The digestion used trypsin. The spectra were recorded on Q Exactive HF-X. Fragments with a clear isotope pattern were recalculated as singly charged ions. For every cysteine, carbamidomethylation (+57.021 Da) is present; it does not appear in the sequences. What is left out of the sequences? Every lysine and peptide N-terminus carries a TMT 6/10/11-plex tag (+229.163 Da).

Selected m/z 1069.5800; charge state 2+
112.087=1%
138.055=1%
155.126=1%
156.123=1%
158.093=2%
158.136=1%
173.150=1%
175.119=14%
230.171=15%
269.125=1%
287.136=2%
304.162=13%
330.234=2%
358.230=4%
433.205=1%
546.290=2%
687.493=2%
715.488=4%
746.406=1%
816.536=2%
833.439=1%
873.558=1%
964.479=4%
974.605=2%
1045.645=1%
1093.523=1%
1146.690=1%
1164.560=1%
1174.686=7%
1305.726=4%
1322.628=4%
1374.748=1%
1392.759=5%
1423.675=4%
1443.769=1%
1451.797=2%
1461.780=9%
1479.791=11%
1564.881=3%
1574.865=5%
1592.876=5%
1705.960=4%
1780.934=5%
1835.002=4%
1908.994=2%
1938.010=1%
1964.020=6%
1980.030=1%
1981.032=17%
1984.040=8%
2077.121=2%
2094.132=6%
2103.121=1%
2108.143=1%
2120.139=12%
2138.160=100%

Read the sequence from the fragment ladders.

The neutral mass calculated from the precursor m/z 1069.5800 and charge 2+ is 2137.145 Da.

For the y series, read from the C-terminus and start from water plus a proton (19.018):
y1 175.119: +156.101 = R
y2 304.162: +129.043 = E
y3 433.205: +129.043 = E
y4 546.290: +113.085 = L/I
y6 746.406: +200.116 = tentatively L/I + S, or T + V, order unknown
y7 833.439: +87.033 = S
y8 964.479: +131.040 = M
y9 1093.523: +129.044 = E
y10 1164.560: +71.037 = A
y12 1322.628: +158.068 = tentatively A + S, or G + T, order unknown
y13 1423.675: +101.047 = T
y14 1780.934: +357.259 = K(+229.16)
MH+ minus the last y ion: 357.22 = Q with the terminal +229.16

b ladder (N-terminus first), start = proton (1.007):
b1 358.230: +357.223 = Q with the terminal +229.16
b2 715.488: +357.258 = K(+229.16)
b3 816.536: +101.048 = T
b4 873.558: +57.022 = G
b5 974.605: +101.047 = T
b6 1045.645: +71.040 = A
b7 1174.686: +129.041 = E
b8 1305.726: +131.040 = M
b9 1392.759: +87.033 = S
b10 1479.791: +87.032 = S
b11 1592.876: +113.085 = L/I
b12 1705.960: +113.084 = L/I
b13 1835.002: +129.042 = E
The last b ion falls 285.14 short of MH+ minus water, which corresponds to tentatively E + R, or V + W, order unknown

It matches QKTGTAEMSSILEER, which is 2137.145 Da by calculation. Caveat: nothing in these steps tells L from I.

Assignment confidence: 0.99
Fragment ions: 2138.160 -> precursor | 230.171 -> whole tag | 175.119 -> y1 | 304.162 -> y2 | 1479.791 -> b10 | 1461.780 -> b10-H2O | 1174.686 -> b7 | 1780.934 -> y14 | 1392.759 -> b9 | 1592.876 -> b11 | 1574.865 -> b11-H2O | 358.230 -> b1 | 964.479 -> y8 | 1835.002 -> b13 | 715.488 -> b2 | 1705.960 -> b12 | 1305.726 -> b8 | 1322.628 -> y12 | 1423.675 -> y13 | 1564.881 -> a11 | 330.234 -> a1 | 1451.797 -> a10 | 687.493 -> a2 | 974.605 -> b5 | 816.536 -> b3 | 546.290 -> y4 | 287.136 -> y2-NH3 | 158.093 -> y1-NH3 | 1164.560 -> y10 | 1374.748 -> b9-H2O | 1146.690 -> a7 | 833.439 -> y7 | 1045.645 -> b6 | 433.205 -> y3 | 746.406 -> y6 | 112.087 -> R-NH3 immonium | 1093.523 -> y9 | 873.558 -> b4